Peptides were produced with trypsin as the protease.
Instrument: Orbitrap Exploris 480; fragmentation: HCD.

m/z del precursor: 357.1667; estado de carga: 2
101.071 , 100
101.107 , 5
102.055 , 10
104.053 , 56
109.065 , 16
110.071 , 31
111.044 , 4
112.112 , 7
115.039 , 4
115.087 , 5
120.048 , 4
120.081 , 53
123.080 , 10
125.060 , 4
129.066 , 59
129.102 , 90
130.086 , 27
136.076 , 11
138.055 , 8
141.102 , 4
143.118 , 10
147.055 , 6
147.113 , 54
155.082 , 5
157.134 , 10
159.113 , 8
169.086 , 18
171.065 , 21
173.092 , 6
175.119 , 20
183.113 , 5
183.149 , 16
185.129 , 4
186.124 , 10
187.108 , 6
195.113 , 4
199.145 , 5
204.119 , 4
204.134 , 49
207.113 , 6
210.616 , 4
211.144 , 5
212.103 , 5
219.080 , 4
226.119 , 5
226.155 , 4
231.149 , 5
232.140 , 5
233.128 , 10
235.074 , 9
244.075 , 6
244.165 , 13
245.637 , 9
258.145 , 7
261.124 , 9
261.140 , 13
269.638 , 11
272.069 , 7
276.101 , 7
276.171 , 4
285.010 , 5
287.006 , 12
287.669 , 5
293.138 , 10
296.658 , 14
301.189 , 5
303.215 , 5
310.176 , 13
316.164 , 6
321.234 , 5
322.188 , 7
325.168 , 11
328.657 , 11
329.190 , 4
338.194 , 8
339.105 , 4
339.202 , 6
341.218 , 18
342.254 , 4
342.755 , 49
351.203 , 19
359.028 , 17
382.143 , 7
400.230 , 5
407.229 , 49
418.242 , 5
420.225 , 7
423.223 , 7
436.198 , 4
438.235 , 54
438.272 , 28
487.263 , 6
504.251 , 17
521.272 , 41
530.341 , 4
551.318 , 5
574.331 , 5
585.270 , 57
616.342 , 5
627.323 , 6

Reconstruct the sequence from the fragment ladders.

The precursor at m/z 357.1667, charge 2+, has a neutral mass of 712.319 Da.

The y-ion series, read from the C-terminus, with a start of 19.018 (water plus a proton):
y1 147.113: +128.095 = K
y2 204.134: +57.021 = G
y3 351.203: +147.069 = F
y4 438.235: +87.032 = S
y5 585.270: +147.035 = M(+15.99)
Beyond the last y ion, up to the whole peptide (MH+): 128.06 = maybe Q, or A + G; order not shown

From a start of one proton (1.007), the b ions read from the N-terminal end:
b 129.066: +128.059 = maybe Q, or A + G; order not shown
b 276.101: +147.035 = M(+15.99)

So far the sequence reads [gap 128.059]M(ox)SFGK, with masses in place of the unread parts.

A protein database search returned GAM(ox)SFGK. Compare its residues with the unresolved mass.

128.059 Da is GA, whose residues add up to 128.059.
The whole peptide comes to 712.321 Da, against 712.319 measured.

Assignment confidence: very high
Interpreted peaks:
| m/z | ion |
|---|---|
| 147.11 | y1 |
| 204.13 | y2 |
| 351.20 | y3 |
| 438.24 | y4 |
| 585.27 | y5 |
| 293.14 | y5^2 |
| 328.66 | y6^2 |
| 129.07 | b2 |
| 276.10 | b3 |
| 129.10 | y1-H2O |
| 130.09 | y1-NH3 |
| 186.12 | y2-H2O |
| 187.11 | y2-NH3 |
| 420.23 | y4-H2O |
| 210.62 | y4-H2O^2 |
| 521.27 | y5-CH4SO |
| 261.14 | y5-CH4SO^2 |
| 296.66 | y6-CH4SO^2 |
| 212.10 | b3-CH4SO |
| 101.07 | a2 |
| 325.17 | p-CH4SO^2 |
| 382.14 | int. M(ox)SF |
| 101.11 | Imm-K |
| 104.05 | Imm-M |
| 120.08 | Imm-F |